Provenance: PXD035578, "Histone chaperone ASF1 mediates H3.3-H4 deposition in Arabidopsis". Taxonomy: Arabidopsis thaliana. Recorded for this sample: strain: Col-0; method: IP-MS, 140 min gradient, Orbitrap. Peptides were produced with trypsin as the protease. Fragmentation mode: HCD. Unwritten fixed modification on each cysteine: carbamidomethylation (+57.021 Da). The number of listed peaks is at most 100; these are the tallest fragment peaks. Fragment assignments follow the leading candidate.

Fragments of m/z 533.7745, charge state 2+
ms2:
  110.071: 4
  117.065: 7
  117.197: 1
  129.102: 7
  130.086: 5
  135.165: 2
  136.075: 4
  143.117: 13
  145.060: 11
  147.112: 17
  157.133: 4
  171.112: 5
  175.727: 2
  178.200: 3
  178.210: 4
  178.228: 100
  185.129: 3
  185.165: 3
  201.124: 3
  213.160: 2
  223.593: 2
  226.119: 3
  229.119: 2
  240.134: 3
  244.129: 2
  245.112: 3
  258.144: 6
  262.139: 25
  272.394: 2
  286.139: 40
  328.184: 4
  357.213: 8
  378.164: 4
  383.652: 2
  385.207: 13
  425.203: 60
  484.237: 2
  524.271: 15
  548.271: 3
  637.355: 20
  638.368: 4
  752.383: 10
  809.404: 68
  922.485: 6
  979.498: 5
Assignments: a2 = 117.065, y1-18 = 129.102, y1-17 = 130.086, Imm-Y = 136.075, internal GI-28 = 143.117, b2 = 145.060, y1 = 147.112, internal GI = 171.112, internal LV-28 = 185.165, internal DL-28 = 201.124, internal LV = 213.160, internal DL = 229.119, b3-18 = 240.134, y2-18 = 244.129, y2-17 = 245.112, b3 = 258.144, y2 = 262.139, internal IGD = 286.139, internal DLV = 328.184, internal VYD = 378.164, internal GDLV = 385.207, y3 = 425.203, y4 = 524.271, y5 = 637.355, y6 = 752.383, y7 = 809.404, y8 = 922.485, y9 = 979.498
Plausible peptides:
* SGIGDLVYDK, 0.99
PTMs: none; Elemental formula: C47H75N11O17; Monoisotopic mass: 1065.5342 Da; Precursor mass error: +0.2 ppm; Explained intensity: 71%; Backbone bonds with an ion: 9 of 9; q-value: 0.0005